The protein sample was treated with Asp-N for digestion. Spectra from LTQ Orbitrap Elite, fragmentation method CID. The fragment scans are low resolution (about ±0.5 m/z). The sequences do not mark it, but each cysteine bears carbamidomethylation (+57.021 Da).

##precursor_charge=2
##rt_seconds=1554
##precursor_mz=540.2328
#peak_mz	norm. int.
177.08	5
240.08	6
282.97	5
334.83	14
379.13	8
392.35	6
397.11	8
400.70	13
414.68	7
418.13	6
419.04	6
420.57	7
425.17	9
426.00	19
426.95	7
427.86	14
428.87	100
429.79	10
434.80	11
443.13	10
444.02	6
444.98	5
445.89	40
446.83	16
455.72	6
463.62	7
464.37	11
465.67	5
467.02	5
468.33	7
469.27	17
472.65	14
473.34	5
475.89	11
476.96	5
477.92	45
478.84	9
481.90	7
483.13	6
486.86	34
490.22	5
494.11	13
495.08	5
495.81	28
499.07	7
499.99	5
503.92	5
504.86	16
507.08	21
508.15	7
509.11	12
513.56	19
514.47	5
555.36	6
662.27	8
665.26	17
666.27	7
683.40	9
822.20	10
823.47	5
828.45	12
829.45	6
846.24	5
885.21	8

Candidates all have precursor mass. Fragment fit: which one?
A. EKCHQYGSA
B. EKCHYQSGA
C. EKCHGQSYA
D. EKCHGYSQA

EKCHQYGSA (A).

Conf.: almost certain, 99%
Fragment ions: 177.08 = y2 | 397.11 = y4 | 662.27 = y6 | 822.20 = y7 | 475.89 = y8 2+ | 418.13 = b3 | 555.36 = b4 | 683.40 = b5 | 846.24 = b6 | 495.81 = b8 2+ | 379.13 = y4-H2O | 240.08 = b2-H2O | 665.26 = b5-H2O | 828.45 = b6-H2O | 486.86 = b8-H2O 2+